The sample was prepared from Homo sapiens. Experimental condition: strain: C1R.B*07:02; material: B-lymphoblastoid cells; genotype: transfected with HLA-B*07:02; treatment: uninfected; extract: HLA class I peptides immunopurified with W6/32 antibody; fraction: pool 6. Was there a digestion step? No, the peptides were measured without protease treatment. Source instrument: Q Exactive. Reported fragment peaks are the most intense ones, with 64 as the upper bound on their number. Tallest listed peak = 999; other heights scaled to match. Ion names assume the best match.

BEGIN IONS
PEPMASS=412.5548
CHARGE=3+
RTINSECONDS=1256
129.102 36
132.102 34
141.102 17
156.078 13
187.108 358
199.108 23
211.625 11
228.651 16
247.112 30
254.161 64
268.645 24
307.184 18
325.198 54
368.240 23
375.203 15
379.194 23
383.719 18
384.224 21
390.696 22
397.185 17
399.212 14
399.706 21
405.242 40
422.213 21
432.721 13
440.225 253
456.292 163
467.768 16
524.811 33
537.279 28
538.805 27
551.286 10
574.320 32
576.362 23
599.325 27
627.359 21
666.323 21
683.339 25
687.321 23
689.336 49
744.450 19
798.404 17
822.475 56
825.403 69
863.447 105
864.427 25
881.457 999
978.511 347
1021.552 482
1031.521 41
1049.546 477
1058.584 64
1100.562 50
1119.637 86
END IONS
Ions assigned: {"y2": 187.11, "b2": 254.16, "b6++": 383.72, "b7": 881.46, "b8": 978.51, "b9": 1049.55, "b6-NH3++": 375.20, "b7-H2O": 863.45, "b7-NH3": 864.43, "b7-NH3++": 432.72, "a9": 1021.55}
Suggested sequence: RPREVQDPAPA, probability 98%
Molecular formula: C52H86N18O17 | Theoretical neutral mass: 1234.6418 Da | Precursor error: +0.6 ppm | Backbone bonds with an ion: 5 of 10 | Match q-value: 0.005 | Protein: Large ribosomal subunit protein mL43 (MRPL43, Q8N983) | Protein positions: 144-154 | Organism: Homo sapiens | Neutral mass: 1234.643 Da | Residues the ladder does not order: R1-P2, R3-Q6, P10-A11